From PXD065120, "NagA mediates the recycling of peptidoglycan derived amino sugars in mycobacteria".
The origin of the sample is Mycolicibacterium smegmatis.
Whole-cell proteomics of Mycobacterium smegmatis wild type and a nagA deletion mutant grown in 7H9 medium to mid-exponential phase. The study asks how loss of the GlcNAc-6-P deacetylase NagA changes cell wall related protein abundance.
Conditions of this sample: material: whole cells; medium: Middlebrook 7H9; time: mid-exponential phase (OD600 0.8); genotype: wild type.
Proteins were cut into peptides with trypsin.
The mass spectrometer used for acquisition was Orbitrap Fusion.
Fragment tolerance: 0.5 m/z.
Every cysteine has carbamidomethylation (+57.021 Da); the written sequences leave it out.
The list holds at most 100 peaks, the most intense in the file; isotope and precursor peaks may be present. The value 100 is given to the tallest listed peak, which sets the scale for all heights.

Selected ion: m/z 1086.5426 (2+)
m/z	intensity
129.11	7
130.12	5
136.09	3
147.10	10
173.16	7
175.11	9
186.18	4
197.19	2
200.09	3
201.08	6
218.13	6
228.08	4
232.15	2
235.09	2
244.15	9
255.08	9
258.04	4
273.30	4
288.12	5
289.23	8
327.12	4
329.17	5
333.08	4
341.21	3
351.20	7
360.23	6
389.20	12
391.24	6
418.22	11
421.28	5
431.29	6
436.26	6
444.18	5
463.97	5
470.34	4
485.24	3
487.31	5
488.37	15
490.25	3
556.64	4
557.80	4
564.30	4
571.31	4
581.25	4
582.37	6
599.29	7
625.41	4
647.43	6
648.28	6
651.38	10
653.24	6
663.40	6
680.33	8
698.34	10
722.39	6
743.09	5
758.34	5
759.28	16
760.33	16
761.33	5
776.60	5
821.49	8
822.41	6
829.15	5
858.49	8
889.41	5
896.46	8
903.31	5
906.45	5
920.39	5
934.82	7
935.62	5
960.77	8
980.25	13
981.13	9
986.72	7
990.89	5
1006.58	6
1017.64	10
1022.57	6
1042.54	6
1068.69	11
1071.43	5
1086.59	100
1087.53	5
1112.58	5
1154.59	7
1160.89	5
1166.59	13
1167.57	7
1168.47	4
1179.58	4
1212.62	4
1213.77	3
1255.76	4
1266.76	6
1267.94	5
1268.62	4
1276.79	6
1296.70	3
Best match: TVQDATATETHGVTLTDAAAAK
Certainty: 99%
Calculated monoisotopic mass: 2171.0706 Da
Mass error: +0.0 ppm
Intensity explained: 19%
Protein: HesB/YadR/YfhF family protein (MSMEG_4272, A0R061)
Residues: 2-23
Measured neutral mass: 2171.071 Da
Matched peaks: 129.11 = y1-H2O; 147.10 = y1; 173.16 = a2; 200.09 = y2-H2O; 201.08 = b2; 218.13 = y2; 289.23 = y3; 329.17 = b3; 360.23 = y4; 431.29 = y5; 444.18 = b4; 599.29 = b6-NH3; 647.43 = y7; 760.33 = y8 or a8; 986.72 = y20²⁺; 1017.64 = y11; 1154.59 = y12; 1212.62 = b12; 1213.77 = b12 M+1; 1255.76 = y13